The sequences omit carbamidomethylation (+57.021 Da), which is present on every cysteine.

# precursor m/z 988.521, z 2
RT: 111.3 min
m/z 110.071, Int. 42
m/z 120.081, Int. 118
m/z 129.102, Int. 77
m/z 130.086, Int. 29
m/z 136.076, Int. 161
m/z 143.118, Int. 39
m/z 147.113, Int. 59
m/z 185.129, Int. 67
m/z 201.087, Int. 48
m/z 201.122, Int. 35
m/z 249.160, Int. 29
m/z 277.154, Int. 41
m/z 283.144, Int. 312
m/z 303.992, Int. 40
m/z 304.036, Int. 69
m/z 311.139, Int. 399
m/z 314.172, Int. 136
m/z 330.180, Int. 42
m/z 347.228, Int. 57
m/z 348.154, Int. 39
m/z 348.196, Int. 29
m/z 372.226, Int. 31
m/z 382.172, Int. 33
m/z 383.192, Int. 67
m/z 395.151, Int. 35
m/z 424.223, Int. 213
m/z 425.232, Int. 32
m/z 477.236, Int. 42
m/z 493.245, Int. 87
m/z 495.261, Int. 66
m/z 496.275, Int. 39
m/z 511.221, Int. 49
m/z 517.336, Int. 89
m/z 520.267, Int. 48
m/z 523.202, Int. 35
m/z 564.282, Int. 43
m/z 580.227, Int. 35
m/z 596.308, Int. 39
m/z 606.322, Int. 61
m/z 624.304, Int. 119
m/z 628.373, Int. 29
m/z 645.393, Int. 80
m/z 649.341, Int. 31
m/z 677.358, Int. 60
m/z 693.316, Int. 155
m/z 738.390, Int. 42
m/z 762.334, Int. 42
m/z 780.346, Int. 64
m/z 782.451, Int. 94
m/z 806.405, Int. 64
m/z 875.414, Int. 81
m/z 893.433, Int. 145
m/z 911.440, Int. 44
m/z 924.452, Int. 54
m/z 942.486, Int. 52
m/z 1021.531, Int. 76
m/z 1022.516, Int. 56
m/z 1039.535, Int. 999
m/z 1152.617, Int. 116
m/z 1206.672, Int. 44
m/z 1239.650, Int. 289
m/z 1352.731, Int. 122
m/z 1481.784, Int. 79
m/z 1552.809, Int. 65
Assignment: FYLAEISIPCHQGLSLK
Match probability: 99%
Modifications: only the fixed ones
Formula: C91H142N22O25S
Monoisotopic mass: 1975.0237 Da
Matched intensity: 77%
Bond coverage: 13 of 16
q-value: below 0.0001
Fragment annotation:
147.113	y1
347.228	y3
517.336	y5
645.393	y6
782.451	y7
942.486	y8
1039.535	y9
520.267	y9^2
1152.617	y10
1239.650	y11
1352.731	y12
1481.784	y13
1552.809	y14
311.139	b2
424.223	b3
495.261	b4
624.304	b5
129.102	y1-H2O
130.086	y1-NH3
628.373	y6-NH3
1021.531	y9-H2O
1022.516	y9-NH3
806.405	b7-H2O
283.144	a2
596.308	a5
185.129	int LA
201.087	int AE
201.122	int IS
249.160	int YL-CO
277.154	int YL
314.172	int LAE
395.151	int PCH
477.236	int YLAE
580.227	int PCHQG
693.316	int PCHQGL
110.071	Imm-H
120.081	Imm-F
136.076	Imm-Y

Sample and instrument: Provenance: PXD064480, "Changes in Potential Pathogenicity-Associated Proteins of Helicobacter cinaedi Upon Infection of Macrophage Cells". Species: Helicobacter cinaedi CCUG 18818 = ATCC BAA-847. Protease used: trypsin. Note that the instrument was Q Exactive HF.